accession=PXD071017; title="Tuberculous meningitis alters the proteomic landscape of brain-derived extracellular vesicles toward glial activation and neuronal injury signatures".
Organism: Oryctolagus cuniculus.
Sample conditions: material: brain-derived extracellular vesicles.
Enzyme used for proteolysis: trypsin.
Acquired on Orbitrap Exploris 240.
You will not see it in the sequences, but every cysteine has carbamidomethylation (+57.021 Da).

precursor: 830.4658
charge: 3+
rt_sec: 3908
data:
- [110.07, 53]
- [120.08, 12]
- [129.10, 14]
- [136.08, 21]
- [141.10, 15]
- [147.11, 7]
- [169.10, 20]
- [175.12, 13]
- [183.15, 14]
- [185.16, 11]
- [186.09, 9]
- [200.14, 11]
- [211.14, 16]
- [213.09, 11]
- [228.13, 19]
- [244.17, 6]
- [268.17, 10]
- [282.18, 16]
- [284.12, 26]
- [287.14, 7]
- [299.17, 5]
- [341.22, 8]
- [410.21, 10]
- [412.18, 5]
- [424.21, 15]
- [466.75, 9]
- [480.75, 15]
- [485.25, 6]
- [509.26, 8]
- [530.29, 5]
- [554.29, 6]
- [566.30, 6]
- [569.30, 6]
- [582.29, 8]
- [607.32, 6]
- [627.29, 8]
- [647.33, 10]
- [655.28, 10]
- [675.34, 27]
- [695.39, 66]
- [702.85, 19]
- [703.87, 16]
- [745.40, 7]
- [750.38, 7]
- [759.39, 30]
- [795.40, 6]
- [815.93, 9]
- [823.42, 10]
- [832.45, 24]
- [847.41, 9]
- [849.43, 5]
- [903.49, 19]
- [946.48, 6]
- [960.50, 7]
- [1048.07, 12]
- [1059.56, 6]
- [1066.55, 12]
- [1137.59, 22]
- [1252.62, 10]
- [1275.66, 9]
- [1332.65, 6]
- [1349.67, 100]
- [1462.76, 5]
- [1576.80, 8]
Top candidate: APLLPPDVSALDTQTEIGSIVKPK [weak, 60%]
Peaks accounted for: 147.11 y1; 244.17 y2; 1048.07 y20 2+; 169.10 b2; 282.18 b3; 129.10 y1-H2O; 141.10 a2